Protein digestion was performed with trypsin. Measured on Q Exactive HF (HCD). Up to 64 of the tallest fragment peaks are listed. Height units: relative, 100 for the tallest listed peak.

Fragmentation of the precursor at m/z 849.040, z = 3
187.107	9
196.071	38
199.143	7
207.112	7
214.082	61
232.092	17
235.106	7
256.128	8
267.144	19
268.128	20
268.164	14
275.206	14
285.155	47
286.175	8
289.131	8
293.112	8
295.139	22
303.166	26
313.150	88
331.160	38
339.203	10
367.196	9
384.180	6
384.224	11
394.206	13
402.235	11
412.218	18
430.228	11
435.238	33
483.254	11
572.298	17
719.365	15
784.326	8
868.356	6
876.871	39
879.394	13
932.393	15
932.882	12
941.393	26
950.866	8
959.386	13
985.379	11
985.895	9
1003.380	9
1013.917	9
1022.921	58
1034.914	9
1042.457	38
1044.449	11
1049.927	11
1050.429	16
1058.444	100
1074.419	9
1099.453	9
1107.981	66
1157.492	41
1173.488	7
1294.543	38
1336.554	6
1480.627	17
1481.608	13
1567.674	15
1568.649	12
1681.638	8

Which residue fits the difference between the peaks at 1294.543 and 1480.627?
The interval measures 186.084 and matches tryptophan (W), residue mass 186.079.

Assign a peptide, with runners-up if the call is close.
GSSVVAYEGQSWHDYC[Carbamidomethyl]FHC[Carbamidomethyl]KK, probability 0.99

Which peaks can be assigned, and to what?
ion	m/z
int(SV)	187.107
int(VV)	199.143
int(AY-CO)	207.112
b3-H2O	214.082
b3	232.092
int(AY)	235.106
int(SVV-H2O)	268.164
y2	275.206
int(SVV)	286.175
int(C[Carbamidomethyl]K)	289.131
int(YE)	293.112
a4	303.166
b4-H2O	313.150
b4	331.160
a5	402.235
b5-H2O	412.218
b5	430.228
y3	435.238
b6-H2O	483.254
y4	572.298
y5	719.365
y11^2	784.326
y13-NH3^2	868.356
y13^2	876.871
y6	879.394
y14-H2O^2	932.393
y14-NH3^2	932.882
y14^2	941.393
y15-H2O^2	1013.917
y15^2	1022.921
y7	1042.457
y16-NH3^2	1049.927
y16-NH3^2 M+1	1050.429
y16^2	1058.444
y17-NH3^2	1099.453
y17^2	1107.981
y8	1157.492
y9	1294.543
y10	1480.627
y11	1567.674

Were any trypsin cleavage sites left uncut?
1, namely after K20.

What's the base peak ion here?
The ion at m/z 1058.444 is y16^2, corresponding to the last 16 residues (AYEGQSWHDYCFHCKK), charge 2+.

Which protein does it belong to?
Four and a half LIM domains protein 1 (Fhl1, P97447), residues 234 to 254.

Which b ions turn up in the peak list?
b3, b4 and b5.